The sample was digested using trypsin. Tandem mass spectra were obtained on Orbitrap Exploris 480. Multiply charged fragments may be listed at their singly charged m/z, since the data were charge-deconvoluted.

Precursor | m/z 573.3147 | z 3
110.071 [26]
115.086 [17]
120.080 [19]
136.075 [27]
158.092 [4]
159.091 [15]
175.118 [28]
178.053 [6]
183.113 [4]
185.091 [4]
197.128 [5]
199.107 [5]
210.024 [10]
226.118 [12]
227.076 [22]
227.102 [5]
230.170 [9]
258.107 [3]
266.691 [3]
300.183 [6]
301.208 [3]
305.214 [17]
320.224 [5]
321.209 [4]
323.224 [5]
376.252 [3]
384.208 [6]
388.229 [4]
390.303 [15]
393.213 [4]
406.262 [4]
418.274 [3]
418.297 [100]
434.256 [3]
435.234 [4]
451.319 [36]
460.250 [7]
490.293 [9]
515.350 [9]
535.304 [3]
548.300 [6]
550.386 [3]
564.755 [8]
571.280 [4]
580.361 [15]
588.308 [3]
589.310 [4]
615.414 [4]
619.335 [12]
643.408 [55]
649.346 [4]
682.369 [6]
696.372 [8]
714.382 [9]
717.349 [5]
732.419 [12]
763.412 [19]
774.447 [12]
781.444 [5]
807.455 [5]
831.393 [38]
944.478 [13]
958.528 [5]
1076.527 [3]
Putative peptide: [TMTpro]-IPQMLNEQGLDR
Chance of being right: 99%
Not ruled out: none
Share of listed intensity explained: 45%
Backbone bonds with an ion: 9 of 11
Residues whose order the peaks leave open: G9-D11
Annotated peaks:
  158.09 y1-NH3
  175.12 y1
  226.12 int. PQ
  258.11 int. EQ
  305.21 tag ion
  390.30 a1
  418.30 b1
  460.25 y4
  515.35 b2
  571.28 y5-NH3
  588.31 y5
  615.41 a3
  643.41 b3
  717.35 y6
  774.45 b4
  831.39 y7
  944.48 y8